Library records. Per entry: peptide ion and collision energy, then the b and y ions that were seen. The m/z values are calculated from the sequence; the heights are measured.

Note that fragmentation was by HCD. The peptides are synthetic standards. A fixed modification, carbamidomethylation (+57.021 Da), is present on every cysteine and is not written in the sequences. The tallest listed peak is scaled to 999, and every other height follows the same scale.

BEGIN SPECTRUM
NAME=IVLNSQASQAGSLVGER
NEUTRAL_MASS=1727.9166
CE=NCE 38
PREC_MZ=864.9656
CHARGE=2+
M/Z,I(rel),Annotation
175.119,533,y_1
213.160,999,b_2
304.162,69,y_2
326.244,95,b_3
361.183,429,y_3
460.251,169,y_4
573.336,121,y_5
660.367,92,y_6
717.389,589,y_7
788.426,653,y_8
916.485,257,y_9
1003.517,986,y_10
1074.554,884,y_11
1202.612,345,y_12
1289.644,427,y_13
1403.687,285,y_14
1516.771,167,y_15
END SPECTRUM

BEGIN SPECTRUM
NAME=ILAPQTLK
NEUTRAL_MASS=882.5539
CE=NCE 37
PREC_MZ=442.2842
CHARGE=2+
M/Z,I(rel),Annotation
147.113,194,y_1
227.175,611,b_2
260.197,99,y_2
293.682,175,y_5^2+
298.213,31,b_3
361.245,483,y_3
489.303,127,y_4
523.324,4,b_5
586.356,999,y_5
624.372,15,b_6
657.393,645,y_6
770.477,171,y_7
END SPECTRUM

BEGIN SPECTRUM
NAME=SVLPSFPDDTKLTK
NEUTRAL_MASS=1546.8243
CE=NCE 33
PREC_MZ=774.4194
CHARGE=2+
M/Z,I(rel),Annotation
147.113,54,y_1
187.108,780,b_2
248.160,93,y_2
300.192,117,b_3
361.245,52,y_3
397.245,14,b_4
459.251,180,y_8^2+
484.277,5,b_5
489.340,63,y_4
532.785,199,y_9^2+
576.301,31,y_10^2+
590.387,187,y_5
624.827,650,y_11^2+
631.345,9,b_6
681.369,133,y_12^2+
705.414,114,y_6
820.441,80,y_7
917.494,999,y_8
1064.562,213,y_9
1151.594,258,y_10
1248.647,716,y_11
1361.731,29,y_12
END SPECTRUM

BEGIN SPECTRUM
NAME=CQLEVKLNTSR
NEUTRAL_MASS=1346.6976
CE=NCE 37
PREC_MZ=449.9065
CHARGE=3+
M/Z,I(rel),Annotation
175.119,263,y_1
182.103,4,y_3^2+
262.151,84,y_2
289.096,268,b_2
295.666,4,y_5^2+
359.714,262,y_6^2+
363.199,201,y_3
402.181,90,b_3
409.248,119,y_7^2+
473.769,37,y_8^2+
477.242,716,y_4
530.311,44,y_9^2+
531.223,47,b_4
590.326,999,y_5
630.292,8,b_5
718.421,414,y_6
817.489,170,y_7
946.532,70,y_8
END SPECTRUM

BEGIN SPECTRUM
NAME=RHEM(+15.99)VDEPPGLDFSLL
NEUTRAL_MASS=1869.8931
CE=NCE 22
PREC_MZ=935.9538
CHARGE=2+
M/Z,I(rel),Annotation
245.186,116,y_2
294.167,63,b_2
332.218,45,y_3
423.210,60,b_3
479.286,53,y_4
505.722,65,b_8^2+
570.245,35,b_4
582.759,95,b_10^2+
594.313,25,y_5
639.301,155,b_11^2+
669.314,89,b_5
696.814,556,b_12^2+
770.348,338,b_13^2+
784.341,228,b_6
813.865,468,b_14^2+
861.472,50,y_8
870.406,223,b_15^2+
913.383,999,b_7
958.524,596,y_9
1010.436,110,b_8
1087.567,42,y_10
1107.489,23,b_9
1277.594,150,b_11
1392.621,89,b_12
1539.690,21,b_13
END SPECTRUM

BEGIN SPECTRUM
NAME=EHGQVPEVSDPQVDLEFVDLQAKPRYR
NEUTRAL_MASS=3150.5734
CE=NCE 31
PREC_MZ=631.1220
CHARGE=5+
M/Z,I(rel),Annotation
175.119,48,y_1
226.598,9,b_4^2+
267.109,174,b_2
276.132,26,b_5^2+
296.172,12,y_4^2+
324.130,63,b_3
324.659,129,b_6^2+
338.182,16,y_2
344.542,12,y_8^3+
360.219,7,y_5^2+
382.884,12,y_9^3+
389.180,117,b_7^2+
395.738,29,y_6^2+
415.907,28,y_10^3+
438.714,64,b_8^2+
452.189,388,b_4
459.767,50,y_7^2+
464.930,58,y_11^3+
482.230,33,b_9^2+
507.944,13,y_12^3+
516.309,357,y_8^2+
545.639,21,y_13^3+
551.257,999,b_5
573.823,376,y_9^2+
583.981,11,y_14^3+
588.270,6,b_11^2+
591.336,28,y_4
617.004,13,y_15^3+
623.357,304,y_10^2+
648.310,25,b_6
652.299,11,b_12^2+
659.690,20,y_16^3+
692.041,924,y_17^3+
696.891,492,y_11^2+
730.383,41,y_18^3+
759.347,67,b_14^2+
761.412,311,y_12^2+
777.353,375,b_7
790.468,9,y_6
817.954,227,y_13^2+
854.422,14,b_23^3+
867.782,9,y_22^3+
875.468,510,y_14^2+
925.002,427,y_15^2+
989.031,98,y_16^2+
1031.611,20,y_8
1037.558,168,y_17^2+
1078.480,33,b_10
1095.071,18,y_18^2+
1138.587,35,y_19^2+
1188.121,9,y_20^2+
END SPECTRUM

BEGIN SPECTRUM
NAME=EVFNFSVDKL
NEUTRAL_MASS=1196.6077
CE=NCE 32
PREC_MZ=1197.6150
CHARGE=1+
M/Z,I(rel),Annotation
229.118,892,b_2
260.197,667,y_2
376.187,879,b_3
474.292,813,y_4
490.230,705,b_4
561.324,838,y_5
637.298,999,b_5
708.393,770,y_6
END SPECTRUM

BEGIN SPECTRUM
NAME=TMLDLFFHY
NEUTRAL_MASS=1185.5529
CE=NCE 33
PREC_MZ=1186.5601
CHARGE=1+
M/Z,I(rel),Annotation
182.081,9,y_1
233.095,137,b_2
319.140,999,y_2
346.180,41,b_3
461.206,359,b_4
466.208,391,y_3
574.291,159,b_5
613.277,185,y_4
721.359,157,b_6
726.361,104,y_5
841.388,62,y_6
868.427,71,b_7
954.472,40,y_7
1005.486,139,b_8
END SPECTRUM

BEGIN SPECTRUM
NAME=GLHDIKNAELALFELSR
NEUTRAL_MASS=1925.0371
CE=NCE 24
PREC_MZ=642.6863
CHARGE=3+
M/Z,I(rel),Annotation
171.113,9,b_2
175.119,49,y_1
262.151,80,y_2
308.172,70,b_3
326.177,34,y_5^2+
375.235,123,y_3
382.719,73,y_6^2+
418.237,15,y_7^2+
423.199,48,b_4
425.233,56,b_8^2+
474.779,49,y_8^2+
489.754,261,b_9^2+
504.278,292,y_4
536.283,104,b_5
546.296,575,b_10^2+
581.814,999,b_11^2+
638.356,762,b_12^2+
651.346,960,y_5
664.378,32,b_6
695.888,14,y_12^2+
711.891,178,b_13^2+
752.430,62,y_13^2+
764.430,539,y_6
776.412,99,b_14^2+
778.421,10,b_7
809.944,133,y_14^2+
832.954,53,b_15^2+
835.467,478,y_7
849.458,30,b_8
876.470,54,b_16^2+
878.473,46,y_15^2+
948.551,174,y_8
978.500,76,b_9
1077.594,34,y_9
1091.584,46,b_10
1148.631,11,y_10
1162.621,71,b_11
END SPECTRUM

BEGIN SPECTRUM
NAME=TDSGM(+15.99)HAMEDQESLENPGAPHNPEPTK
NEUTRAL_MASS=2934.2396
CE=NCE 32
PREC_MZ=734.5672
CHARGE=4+
M/Z,I(rel),Annotation
147.113,110,y_1
217.082,342,b_2
248.160,39,y_2
304.114,24,b_3
345.213,399,y_3
358.637,27,b_7^2+
382.196,25,y_11^3+
411.709,44,y_7^2+
424.157,23,b_8^2+
460.235,235,y_8^2+
474.256,24,y_4
488.679,30,b_9^2+
495.754,34,y_9^2+
524.265,66,y_10^2+
546.192,107,b_10^2+
571.309,272,y_5
572.791,999,y_11^2+
629.812,218,y_12^2+
645.230,58,b_6
674.743,61,b_12^2+
685.352,235,y_6
694.334,179,y_13^2+
716.267,129,b_7
718.259,35,b_13^2+
750.876,78,y_14^2+
794.392,194,y_15^2+
822.410,79,y_7
847.307,121,b_8
858.913,71,y_16^2+
919.463,696,y_8
922.942,24,y_17^2+
976.350,145,b_9
980.456,86,y_18^2+
990.500,79,y_9
1047.522,112,y_10
1091.377,170,b_10
1110.497,24,y_20^2+
1144.575,468,y_11
1219.435,97,b_11
1258.617,75,y_12
1387.660,43,y_13
END SPECTRUM

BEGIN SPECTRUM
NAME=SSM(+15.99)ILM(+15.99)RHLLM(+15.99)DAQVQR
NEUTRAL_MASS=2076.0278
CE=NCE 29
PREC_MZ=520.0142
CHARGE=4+
M/Z,I(rel),Annotation
175.071,87,b_2
175.119,149,y_1
265.656,44,y_4^2+
303.178,239,y_2
322.107,32,b_3
402.246,625,y_3
405.551,39,b_10^3+
454.563,78,b_11^3+
492.905,474,b_12^3+
494.739,44,b_8^2+
530.305,726,y_4
551.281,108,b_9^2+
601.342,49,y_5
607.823,148,b_10^2+
613.819,28,y_10^2+
634.979,59,b_16^3+
634.995,59,y_15^3+
664.006,54,y_16^3+
681.341,101,b_11^2+
716.369,62,y_6
738.854,999,b_12^2+
765.387,35,y_12^2+
774.373,289,b_13^2+
838.402,103,b_14^2+
END SPECTRUM

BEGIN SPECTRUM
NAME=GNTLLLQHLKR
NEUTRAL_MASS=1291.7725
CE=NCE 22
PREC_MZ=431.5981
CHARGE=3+
M/Z,I(rel),Annotation
172.072,168,b_2
175.119,28,y_1
273.119,118,b_3
277.182,29,y_4^2+
303.214,12,y_2
341.211,29,y_5^2+
386.203,19,b_4
397.753,288,y_6^2+
416.298,20,y_3
454.295,999,y_7^2+
499.287,9,b_5
510.837,648,y_8^2+
553.357,56,y_4
561.361,795,y_9^2+
681.415,38,y_5
794.500,17,y_6
907.584,9,y_7
END SPECTRUM